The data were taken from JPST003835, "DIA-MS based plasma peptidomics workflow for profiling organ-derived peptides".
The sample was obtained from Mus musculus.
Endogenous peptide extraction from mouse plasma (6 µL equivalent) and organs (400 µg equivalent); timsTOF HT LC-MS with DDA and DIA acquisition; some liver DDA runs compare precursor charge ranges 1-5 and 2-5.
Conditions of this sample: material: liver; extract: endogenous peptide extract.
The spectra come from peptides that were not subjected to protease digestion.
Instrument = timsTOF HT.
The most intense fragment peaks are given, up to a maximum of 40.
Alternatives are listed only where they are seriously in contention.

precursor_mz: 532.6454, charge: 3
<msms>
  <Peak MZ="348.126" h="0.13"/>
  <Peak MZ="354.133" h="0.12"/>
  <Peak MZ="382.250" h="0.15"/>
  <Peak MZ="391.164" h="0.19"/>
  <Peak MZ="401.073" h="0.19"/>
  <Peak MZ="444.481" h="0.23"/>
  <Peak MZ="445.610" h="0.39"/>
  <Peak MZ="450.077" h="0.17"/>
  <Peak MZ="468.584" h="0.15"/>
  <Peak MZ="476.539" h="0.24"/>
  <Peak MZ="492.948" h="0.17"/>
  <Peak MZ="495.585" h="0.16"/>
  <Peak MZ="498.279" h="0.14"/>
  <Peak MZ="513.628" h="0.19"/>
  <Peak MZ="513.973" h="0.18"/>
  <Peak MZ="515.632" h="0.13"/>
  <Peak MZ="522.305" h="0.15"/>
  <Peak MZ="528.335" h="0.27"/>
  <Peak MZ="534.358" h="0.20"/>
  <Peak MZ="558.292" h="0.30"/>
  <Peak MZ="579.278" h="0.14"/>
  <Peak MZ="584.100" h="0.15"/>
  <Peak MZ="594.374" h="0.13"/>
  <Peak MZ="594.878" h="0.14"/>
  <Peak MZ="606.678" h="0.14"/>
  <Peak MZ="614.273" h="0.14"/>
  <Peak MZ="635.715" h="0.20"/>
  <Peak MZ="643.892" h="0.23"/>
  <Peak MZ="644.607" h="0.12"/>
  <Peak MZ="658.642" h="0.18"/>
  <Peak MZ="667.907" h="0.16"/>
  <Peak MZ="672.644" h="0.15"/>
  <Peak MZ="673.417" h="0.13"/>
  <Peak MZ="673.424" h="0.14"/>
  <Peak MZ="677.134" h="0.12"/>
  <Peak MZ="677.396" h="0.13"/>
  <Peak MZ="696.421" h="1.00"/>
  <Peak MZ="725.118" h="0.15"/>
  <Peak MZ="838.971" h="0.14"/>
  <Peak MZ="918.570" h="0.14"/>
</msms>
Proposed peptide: GFGFGLVKLDVKTKS, good
Modified residues: none; Elemental formula: C75H122N18O20; Theoretical neutral mass: 1594.9083 Da; Share of listed intensity explained: 27%; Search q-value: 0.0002; From protein: Non-selective voltage-gated ion channel VDAC2 (Vdac2, Q60930); Position in protein: 33-47; Species: Mus musculus; Neutral mass: 1594.914 Da; Order not shown by the fragments: G1-F2, G5-V7, K8-L9, D10-S15
Annotation: 677.40: y6 | 918.57: y8 | 594.37: y11++ | 667.91: y12++ | 445.61: y12+++ | 696.42: y13++ | 594.88: y11++ isotope